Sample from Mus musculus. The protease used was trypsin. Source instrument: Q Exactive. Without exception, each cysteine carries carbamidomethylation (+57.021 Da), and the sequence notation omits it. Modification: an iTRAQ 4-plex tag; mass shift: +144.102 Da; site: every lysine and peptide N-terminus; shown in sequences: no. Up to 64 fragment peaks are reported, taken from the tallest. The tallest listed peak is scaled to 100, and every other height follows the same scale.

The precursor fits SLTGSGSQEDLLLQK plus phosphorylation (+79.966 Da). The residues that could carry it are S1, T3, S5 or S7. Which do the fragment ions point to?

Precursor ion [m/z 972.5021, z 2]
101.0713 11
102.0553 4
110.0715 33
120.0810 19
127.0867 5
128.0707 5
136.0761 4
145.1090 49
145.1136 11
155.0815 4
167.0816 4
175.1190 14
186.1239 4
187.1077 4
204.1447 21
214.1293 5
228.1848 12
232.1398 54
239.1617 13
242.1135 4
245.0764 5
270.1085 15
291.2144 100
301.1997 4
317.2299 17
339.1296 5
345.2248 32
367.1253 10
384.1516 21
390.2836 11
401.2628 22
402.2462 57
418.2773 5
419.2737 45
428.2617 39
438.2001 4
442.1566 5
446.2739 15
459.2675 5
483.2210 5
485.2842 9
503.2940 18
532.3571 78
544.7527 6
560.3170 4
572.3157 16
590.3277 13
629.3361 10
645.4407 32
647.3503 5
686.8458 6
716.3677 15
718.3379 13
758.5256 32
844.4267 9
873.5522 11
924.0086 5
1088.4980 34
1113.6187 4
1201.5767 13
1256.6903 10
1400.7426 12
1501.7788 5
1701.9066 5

The position is S7, as in SLTGSGS[Phospho]QEDLLLQK. A fit to b5 at 590.3277 and b6 at 647.3503 is obtained with S7 and not with S5. The ions b3 at 446.2739, b4 at 503.2940 and b5 at 590.3277 fit S7 and not T3. S7, not S1, is consistent with b1 at 232.1398, b2 at 345.2248 and b4 at 503.2940.

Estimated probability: 99%
Ions assigned:
mz,ion
101.0713,imm(Q)
102.0553,imm(E)
145.1090,tag ion
204.1447,a1
232.1398,b1
245.0764,internal ED
291.2144,y1
317.2299,a2
345.2248,b2
401.2628,y2-H2O
402.2462,y2-NH3
418.2773,a3
419.2737,y2
428.2617,b3-H2O
446.2739,b3
485.2842,b4-H2O
503.2940,b4
532.3571,y3
572.3157,b5-H2O
590.3277,b5
629.3361,b6-H2O
645.4407,y4
647.3503,b6
716.3677,b7-H3PO4
758.5256,y5
844.4267,b8-H3PO4
873.5522,y6
1088.4980,b10-H3PO4
1113.6187,y8-NH3
1201.5767,b11-H3PO4
1256.6903,y10-H3PO4
1400.7426,y12-H3PO4